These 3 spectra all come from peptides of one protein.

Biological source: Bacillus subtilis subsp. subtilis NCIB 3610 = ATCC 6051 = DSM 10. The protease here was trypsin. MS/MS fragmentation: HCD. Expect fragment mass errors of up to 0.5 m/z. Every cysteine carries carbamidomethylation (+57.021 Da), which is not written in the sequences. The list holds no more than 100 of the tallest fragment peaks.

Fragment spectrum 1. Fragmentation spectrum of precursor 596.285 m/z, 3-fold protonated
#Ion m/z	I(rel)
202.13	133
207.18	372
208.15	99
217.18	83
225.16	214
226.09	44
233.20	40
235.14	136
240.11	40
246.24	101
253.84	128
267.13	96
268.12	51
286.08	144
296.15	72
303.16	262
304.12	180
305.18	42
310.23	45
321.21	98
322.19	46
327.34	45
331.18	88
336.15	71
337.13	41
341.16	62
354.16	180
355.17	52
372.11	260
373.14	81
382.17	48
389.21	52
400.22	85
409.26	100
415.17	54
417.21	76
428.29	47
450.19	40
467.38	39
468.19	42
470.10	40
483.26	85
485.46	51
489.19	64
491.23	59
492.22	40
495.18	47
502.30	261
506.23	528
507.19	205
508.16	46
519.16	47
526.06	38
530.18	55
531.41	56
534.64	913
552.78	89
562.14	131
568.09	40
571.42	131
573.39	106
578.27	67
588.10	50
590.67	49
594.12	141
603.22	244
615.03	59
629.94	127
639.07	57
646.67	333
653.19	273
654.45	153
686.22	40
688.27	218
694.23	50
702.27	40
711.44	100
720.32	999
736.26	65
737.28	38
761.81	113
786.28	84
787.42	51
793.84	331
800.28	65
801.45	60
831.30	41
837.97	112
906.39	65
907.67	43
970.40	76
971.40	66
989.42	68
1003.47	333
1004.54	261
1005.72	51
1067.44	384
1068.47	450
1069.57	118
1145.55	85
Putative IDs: {"GGSFFSHPGLM[Oxidation]FPSFR": "98%"}
Explained peaks: 202.13 b3; 253.84 y4++; 331.18 b4-H2O; 400.22 b8-H2O++; 409.26 y3 or b8++; 506.23 y4; 507.19 y4 isotope; 534.64 y9++; 603.22 y10++; 646.67 y11++; 653.19 y5; 702.27 b7-H2O; 720.32 b7 or y12++; 793.84 y13++; 800.28 y6; 970.40 y8; 1067.44 y9

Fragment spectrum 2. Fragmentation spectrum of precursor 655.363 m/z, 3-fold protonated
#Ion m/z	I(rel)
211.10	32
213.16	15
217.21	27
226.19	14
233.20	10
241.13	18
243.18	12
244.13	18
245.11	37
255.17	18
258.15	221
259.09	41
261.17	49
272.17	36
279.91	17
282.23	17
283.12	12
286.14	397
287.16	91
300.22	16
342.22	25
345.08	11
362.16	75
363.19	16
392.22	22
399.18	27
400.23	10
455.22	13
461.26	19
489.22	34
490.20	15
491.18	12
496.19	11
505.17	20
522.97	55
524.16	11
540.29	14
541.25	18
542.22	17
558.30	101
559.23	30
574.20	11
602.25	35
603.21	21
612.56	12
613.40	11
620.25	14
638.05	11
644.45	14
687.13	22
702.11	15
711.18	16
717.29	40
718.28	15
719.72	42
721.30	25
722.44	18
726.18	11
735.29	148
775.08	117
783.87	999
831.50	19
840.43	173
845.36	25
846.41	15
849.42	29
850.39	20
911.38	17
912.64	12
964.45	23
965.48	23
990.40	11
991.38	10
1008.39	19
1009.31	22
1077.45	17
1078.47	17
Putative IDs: {"VWLPPFFIDKYPVTNK": "99%"}
Explained peaks: 258.15 a2; 261.17 y2; 286.14 b2; 362.16 y3; 363.19 y3 isotope; 399.18 b3; 400.23 b3 isotope; 558.30 y5; 559.23 y5 isotope; 721.30 y6; 735.29 y12++; 775.08 y13-NH3++; 783.87 y13++; 840.43 y14++; 849.42 y7; 850.39 y7 isotope; 964.45 y8

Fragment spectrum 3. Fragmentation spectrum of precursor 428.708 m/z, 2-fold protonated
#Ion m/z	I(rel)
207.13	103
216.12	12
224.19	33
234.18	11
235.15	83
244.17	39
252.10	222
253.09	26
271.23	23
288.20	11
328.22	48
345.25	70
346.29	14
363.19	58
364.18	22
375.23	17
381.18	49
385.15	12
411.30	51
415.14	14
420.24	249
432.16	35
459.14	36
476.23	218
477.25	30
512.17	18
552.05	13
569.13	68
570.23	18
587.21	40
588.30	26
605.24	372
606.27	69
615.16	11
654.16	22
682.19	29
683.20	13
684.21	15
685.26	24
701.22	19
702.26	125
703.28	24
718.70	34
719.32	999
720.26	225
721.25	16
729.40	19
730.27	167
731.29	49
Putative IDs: {"HNEMGIR": "99%"}
Explained peaks: 224.19 a2; 235.15 b2-NH3; 252.10 b2; 271.23 y2-NH3; 288.20 y2; 328.22 y3-NH3; 345.25 y3; 363.19 b3-H2O; 381.18 b3; 459.14 y4-NH3; 476.23 y4; 477.25 y4 isotope; 512.17 b4; 569.13 b5; 570.23 b5 isotope; 587.21 y5-H2O; 605.24 y5; 606.27 y5 isotope; 682.19 b6; 683.20 b6 isotope; 702.26 y6-NH3; 703.28 y6-NH3 isotope; 719.32 y6; 720.26 y6 isotope

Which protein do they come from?
Uncharacterized protein YfmG (yfmG, O34722).

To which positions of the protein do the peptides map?
VWLPPFFIDKYPVTNK (238-253), GGSFFSHPGLMFPSFR (433-448), HNEMGIR (457-463).

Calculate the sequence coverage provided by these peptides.
That is 39 of 487 residues, so 8%.